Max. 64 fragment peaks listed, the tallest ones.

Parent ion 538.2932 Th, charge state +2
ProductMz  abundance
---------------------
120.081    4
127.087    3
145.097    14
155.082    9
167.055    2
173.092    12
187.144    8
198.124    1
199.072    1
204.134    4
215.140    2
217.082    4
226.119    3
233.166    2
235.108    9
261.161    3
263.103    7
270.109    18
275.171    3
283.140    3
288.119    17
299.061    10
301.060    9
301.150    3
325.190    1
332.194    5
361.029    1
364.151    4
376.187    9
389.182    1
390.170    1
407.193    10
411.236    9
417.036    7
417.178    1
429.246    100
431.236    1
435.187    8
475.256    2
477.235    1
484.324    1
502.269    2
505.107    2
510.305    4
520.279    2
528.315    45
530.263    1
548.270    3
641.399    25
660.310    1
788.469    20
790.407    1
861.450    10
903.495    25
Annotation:
204.13: y_2 +GK
275.17: y_3 +A
332.19: y_4 +G
429.25: y_5 +P
528.32: y_6 +V
641.40: y_7 +I
788.47: y_8 +F
903.50: y_9 +D
173.09: b_2 +AT
288.12: b_3 +D
435.19: b_4 +F
548.27: b_5 +I
155.08: b_2-H2O
270.11: b_3-H2O
417.18: b_4-H2O
530.26: b_5-H2O
145.10: a_2
407.19: a_4
520.28: a_5
199.07: int(TD-H2O)
217.08: int(TD)
226.12: int(PGA)
233.17: int(FI-CO)
235.11: int(DF-CO)
261.16: int(FI)
263.10: int(DF)
283.14: int(PGAG)
325.19: int(VPGA)
364.15: int(TDF)
376.19: int(DFI)
475.26: int(DFIV)
477.24: int(TDFI)
120.08: imm F
Assignment: ATDFIVPGAGK
Posterior probability: 99%
Calculated monoisotopic mass: 1074.5710 Da
Share of listed intensity explained: 83%
Bond coverage: 8 of 10
Order not fixed by the main ion series: A1-T2, G10-K11

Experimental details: Species listed for the study: Spodoptera frugiperda and Trichoplusia ni. Conditions of this sample: strain: High Five; material: cells; extract: tryptic peptides, high pH reversed-phase prefractionated; method: MaxQuant Andromeda peak list, HCD FTMS. Enzyme used for proteolysis: trypsin. Charge deconvolution was applied to those fragments whose charge was readable.